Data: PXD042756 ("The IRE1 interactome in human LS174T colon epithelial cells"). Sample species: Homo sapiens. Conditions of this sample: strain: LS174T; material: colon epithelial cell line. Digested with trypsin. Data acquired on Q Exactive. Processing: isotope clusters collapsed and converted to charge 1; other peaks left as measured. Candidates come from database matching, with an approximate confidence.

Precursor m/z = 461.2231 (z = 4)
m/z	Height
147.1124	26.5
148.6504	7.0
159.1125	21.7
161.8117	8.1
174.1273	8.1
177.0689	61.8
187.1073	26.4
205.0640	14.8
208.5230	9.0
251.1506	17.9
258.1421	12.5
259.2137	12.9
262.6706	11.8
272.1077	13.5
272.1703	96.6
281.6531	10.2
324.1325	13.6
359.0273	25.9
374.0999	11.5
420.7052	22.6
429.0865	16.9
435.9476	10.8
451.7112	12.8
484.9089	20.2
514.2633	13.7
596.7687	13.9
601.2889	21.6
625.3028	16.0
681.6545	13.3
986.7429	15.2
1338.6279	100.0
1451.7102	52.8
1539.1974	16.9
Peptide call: TCSVLHEGLHNHHTEK (confidence 0.90)
Molecular formula: C77H120N26O25S | Share of listed intensity explained: 52% | Cleavages seen: 7 of 15 | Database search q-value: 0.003 | Neutral mass: 1840.863 Da | Cleavage: one end was not made by the enzyme | Order not fixed by the main ion series: T1-C2, S3-V4, E7-L9, H10-H12, H13-E15
Fragment ions: 147.11 y1, 514.26 y4, 451.71 y7++, 601.29 y10++, 1338.63 y11, 1451.71 y12, 205.06 b2, 258.14 y2-H2O, 177.07 a2, 159.11 int(SV-CO), 187.11 int(SV), 251.15 int(LH), 324.13 int(HEG)